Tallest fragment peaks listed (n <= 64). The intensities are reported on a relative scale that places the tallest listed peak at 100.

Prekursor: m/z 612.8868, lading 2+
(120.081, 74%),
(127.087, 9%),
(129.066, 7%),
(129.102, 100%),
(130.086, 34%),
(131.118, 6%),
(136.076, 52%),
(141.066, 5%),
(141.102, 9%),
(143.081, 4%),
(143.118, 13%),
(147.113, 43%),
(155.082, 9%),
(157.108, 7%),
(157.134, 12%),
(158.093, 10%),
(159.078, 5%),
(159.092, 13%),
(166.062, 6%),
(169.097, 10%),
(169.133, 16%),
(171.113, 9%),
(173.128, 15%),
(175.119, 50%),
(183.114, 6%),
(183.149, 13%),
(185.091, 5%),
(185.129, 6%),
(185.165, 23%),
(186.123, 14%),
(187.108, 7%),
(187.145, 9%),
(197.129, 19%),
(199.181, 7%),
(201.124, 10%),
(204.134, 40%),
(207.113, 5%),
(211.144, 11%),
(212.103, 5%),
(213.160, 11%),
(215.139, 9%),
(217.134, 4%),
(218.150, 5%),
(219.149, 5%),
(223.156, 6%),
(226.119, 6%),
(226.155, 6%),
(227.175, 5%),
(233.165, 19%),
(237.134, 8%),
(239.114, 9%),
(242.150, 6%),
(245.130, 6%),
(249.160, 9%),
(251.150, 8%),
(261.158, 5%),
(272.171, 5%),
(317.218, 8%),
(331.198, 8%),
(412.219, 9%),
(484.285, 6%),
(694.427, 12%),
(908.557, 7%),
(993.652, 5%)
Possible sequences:
1) RVVEPLITIGK | 0.50
2) RVVEPIITLGK | 0.50
Measured neutral mass: 1223.759 Da
Labelled peaks (top candidate): y1 147.11; y2 204.13; y3 317.22; b4 484.29; b6 694.43; b8 908.56; y1-H2O 129.10; y1-NH3 130.09; y2-H2O 186.12; y2-NH3 187.11

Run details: Sample conditions: organism: wastewater treatment plant microbial community; extract: total protein, tryptic peptides. Digested with trypsin. Instrument: Q Exactive Plus; fragmentation: HCD.